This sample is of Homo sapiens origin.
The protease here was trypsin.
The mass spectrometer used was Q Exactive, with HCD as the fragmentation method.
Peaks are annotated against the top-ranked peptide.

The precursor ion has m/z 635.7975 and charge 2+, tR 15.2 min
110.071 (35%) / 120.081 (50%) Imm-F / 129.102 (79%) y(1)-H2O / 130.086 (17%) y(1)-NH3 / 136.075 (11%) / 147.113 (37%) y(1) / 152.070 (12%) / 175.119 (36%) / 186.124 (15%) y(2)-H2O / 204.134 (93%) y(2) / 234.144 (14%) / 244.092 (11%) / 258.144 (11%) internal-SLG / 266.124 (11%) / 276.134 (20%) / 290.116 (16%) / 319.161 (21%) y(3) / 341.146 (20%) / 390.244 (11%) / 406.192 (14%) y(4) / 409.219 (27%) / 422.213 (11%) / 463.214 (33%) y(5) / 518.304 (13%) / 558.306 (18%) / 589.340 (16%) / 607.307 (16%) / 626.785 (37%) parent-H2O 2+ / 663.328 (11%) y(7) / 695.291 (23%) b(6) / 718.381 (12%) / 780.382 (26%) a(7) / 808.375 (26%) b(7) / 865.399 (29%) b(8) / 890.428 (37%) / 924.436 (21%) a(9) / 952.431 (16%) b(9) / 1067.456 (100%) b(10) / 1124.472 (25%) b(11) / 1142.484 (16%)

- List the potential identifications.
  C[Carbamidomethyl]RSGFSLGSDGK
Certainty: 0.99
Probable second peptide in the scan: HQGVM[Oxidation]VGM[Oxidation]GQKDSYVGDEAQSKR (4+), giving y(1) 175.119, b(2) 266.124, y(3) 390.244, b(4) 422.213, y(4) 518.304, y(5) 589.340, y(6) 718.381, y(8) 890.428